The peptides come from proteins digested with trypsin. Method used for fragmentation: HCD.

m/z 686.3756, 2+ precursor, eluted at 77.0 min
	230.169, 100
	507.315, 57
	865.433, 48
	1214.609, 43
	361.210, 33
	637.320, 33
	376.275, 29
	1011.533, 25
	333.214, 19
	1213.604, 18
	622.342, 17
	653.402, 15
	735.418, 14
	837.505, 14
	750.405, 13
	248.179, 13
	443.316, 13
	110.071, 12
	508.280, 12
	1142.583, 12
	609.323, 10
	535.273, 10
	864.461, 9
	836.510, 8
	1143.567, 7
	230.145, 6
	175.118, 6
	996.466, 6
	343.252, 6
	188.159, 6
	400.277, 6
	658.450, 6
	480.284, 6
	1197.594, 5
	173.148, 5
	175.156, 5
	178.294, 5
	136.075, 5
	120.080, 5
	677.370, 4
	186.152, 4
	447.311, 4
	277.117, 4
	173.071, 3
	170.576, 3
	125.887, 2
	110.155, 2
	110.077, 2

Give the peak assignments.
230.169 (whole tag), 507.315 (y2), 865.433 (b5), 361.210 (b1), 637.320 (b3), 376.275 (y1), 1011.533 (y6), 333.214 (a1), 622.342 (y3), 735.418 (y4), 750.405 (b4), 508.280 (b2), 609.323 (a3), 864.461 (y5), 996.466 (b6), 480.284 (a2), 120.080 (F immonium), 677.370 (precursor-H2O++), 277.117 (int(FE))

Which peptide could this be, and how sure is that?
- (+229.16)-MFELDMK(+229.16) (99%)

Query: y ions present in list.
y1, y2, y3, y4, y5 and y6.

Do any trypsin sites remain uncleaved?
Count: 0.

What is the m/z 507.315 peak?
It is y2 at m/z 507.315: the last 2 residues (MK), charge 1+.

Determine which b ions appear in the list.
b1, b2, b3, b4, b5 and b6.